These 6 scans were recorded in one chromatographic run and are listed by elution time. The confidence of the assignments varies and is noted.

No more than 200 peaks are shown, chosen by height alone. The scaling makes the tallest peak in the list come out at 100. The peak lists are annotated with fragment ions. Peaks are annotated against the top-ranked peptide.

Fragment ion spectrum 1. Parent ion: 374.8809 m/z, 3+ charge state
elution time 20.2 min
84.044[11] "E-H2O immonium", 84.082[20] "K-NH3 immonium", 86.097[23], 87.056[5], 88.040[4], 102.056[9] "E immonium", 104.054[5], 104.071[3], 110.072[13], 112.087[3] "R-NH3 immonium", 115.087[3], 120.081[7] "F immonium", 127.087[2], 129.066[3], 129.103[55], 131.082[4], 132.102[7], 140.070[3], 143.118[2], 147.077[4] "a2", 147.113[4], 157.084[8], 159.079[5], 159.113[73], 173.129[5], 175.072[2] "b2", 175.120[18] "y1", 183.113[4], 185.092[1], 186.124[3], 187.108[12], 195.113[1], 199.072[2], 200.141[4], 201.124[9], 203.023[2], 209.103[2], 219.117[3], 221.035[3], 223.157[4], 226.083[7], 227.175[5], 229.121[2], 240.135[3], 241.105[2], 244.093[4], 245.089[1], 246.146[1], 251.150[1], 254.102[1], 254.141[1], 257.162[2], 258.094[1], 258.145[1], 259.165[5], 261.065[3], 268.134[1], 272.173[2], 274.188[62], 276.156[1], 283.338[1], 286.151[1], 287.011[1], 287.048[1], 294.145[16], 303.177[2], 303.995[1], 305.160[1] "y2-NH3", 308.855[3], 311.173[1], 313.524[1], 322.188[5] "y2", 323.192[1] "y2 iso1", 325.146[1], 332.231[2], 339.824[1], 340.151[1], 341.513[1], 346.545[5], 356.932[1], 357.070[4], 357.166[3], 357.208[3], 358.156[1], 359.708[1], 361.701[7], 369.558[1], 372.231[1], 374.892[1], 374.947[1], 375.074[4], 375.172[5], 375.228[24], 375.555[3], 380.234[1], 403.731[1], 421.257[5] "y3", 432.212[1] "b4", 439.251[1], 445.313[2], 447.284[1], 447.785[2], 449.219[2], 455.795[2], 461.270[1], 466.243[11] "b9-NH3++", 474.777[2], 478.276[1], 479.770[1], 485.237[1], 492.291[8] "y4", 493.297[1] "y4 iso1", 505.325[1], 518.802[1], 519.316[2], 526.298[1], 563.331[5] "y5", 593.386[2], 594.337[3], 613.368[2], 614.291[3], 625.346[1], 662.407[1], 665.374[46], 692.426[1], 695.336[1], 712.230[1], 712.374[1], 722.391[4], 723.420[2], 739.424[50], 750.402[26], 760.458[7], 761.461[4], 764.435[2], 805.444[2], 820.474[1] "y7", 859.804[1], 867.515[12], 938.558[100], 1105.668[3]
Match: SSKEKAAVFR
Match confidence: very likely, 90%
Alternative assignments: none
Cleavages seen: 8 of 9

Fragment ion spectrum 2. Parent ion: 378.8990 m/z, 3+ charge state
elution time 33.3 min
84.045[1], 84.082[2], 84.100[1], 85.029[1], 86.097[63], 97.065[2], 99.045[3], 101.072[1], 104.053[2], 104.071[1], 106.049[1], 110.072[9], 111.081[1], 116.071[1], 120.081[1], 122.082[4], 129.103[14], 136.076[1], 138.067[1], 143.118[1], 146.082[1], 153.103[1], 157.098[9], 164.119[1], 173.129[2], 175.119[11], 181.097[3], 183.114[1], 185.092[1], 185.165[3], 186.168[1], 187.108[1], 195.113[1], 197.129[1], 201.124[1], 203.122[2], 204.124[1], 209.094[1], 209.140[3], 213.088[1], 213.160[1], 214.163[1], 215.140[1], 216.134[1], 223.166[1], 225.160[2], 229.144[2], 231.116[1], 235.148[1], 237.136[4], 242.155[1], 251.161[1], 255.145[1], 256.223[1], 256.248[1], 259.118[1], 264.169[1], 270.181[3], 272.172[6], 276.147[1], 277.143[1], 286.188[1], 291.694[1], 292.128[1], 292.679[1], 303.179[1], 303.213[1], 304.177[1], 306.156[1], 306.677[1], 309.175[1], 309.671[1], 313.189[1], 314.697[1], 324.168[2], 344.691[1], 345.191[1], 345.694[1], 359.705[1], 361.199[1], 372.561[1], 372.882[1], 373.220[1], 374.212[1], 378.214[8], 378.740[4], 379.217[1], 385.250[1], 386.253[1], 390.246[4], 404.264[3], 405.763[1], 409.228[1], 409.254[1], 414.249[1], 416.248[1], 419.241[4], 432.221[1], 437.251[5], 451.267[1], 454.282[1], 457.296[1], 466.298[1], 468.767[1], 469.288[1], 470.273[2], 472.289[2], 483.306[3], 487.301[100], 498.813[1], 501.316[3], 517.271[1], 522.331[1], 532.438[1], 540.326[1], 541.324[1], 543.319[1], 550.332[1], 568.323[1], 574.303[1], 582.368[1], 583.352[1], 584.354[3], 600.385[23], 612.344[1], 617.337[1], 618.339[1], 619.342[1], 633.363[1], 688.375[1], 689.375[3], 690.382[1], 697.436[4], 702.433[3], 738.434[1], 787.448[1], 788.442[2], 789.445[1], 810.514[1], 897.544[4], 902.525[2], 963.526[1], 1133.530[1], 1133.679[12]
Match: unidentified

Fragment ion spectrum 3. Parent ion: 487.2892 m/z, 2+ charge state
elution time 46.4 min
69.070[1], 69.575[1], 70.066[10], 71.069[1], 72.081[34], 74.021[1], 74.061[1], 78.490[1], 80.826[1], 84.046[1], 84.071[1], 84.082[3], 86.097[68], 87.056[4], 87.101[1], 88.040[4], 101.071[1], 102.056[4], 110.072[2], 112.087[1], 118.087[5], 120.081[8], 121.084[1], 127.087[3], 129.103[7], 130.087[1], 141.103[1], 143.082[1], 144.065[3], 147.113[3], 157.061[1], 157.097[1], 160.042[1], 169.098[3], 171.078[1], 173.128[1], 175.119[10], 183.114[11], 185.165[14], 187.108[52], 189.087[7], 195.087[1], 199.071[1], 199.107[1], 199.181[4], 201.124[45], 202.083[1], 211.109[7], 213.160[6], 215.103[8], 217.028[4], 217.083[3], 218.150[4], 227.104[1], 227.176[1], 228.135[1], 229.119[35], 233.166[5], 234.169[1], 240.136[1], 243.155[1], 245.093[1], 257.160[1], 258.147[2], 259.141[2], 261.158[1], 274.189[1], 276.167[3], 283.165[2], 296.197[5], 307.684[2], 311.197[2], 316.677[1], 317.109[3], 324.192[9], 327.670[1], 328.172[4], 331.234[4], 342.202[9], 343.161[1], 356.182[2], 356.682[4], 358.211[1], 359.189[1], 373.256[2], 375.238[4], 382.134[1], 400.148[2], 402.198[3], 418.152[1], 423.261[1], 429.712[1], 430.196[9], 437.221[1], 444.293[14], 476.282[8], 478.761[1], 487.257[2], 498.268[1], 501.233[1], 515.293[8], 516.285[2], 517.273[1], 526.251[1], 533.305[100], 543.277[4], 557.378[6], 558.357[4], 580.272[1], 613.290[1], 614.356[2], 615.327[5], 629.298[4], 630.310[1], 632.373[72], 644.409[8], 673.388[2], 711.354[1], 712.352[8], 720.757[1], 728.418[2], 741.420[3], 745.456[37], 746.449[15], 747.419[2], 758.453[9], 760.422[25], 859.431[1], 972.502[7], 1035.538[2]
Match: no peptide assigned

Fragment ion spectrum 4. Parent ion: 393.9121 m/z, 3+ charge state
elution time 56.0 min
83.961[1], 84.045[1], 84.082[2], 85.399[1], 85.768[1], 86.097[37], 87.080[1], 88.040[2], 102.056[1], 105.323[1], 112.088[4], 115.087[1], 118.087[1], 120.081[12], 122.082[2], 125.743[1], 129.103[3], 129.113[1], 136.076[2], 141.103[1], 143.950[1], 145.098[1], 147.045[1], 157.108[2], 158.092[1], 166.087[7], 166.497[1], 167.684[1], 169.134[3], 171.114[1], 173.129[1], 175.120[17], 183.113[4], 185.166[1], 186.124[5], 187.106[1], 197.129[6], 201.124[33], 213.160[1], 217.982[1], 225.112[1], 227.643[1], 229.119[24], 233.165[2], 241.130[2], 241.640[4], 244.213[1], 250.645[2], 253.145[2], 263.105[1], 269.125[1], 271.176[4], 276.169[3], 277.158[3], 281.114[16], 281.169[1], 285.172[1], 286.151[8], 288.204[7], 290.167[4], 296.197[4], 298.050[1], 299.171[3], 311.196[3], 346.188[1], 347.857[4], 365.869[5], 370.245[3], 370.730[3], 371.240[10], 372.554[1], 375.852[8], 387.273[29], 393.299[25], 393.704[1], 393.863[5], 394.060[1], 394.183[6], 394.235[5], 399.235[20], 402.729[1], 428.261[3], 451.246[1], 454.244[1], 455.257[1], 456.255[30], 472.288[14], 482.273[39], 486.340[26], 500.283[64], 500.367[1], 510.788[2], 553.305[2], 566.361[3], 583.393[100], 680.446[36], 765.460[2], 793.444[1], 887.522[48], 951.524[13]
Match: not identified

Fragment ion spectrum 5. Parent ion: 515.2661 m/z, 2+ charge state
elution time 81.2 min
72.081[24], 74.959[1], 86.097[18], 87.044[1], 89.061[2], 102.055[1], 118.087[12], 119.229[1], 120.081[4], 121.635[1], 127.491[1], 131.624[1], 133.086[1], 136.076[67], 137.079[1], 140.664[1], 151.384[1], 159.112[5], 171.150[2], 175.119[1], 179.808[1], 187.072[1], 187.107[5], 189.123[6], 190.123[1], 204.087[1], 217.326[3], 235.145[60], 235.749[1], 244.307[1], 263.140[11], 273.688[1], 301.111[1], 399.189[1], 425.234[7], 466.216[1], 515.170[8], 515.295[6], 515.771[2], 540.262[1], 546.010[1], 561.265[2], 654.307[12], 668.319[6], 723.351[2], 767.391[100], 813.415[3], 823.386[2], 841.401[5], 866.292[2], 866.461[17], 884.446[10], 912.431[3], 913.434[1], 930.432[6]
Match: no peptide assigned

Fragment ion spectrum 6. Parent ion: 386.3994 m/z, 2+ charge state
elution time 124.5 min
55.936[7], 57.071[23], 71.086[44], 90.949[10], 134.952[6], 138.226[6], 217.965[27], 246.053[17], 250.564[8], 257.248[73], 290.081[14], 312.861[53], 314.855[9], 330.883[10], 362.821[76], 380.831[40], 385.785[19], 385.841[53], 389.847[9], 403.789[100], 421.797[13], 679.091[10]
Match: none found

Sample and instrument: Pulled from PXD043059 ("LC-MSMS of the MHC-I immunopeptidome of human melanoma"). The sample originates from Homo sapiens. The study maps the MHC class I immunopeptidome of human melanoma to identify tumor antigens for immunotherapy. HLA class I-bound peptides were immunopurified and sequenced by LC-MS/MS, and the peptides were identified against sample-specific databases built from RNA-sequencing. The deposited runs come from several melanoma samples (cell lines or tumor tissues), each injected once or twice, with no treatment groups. The sample: extract: MHC class I immunoprecipitated peptides. Enzyme: none (no digestion step). Data were collected on orbitrap.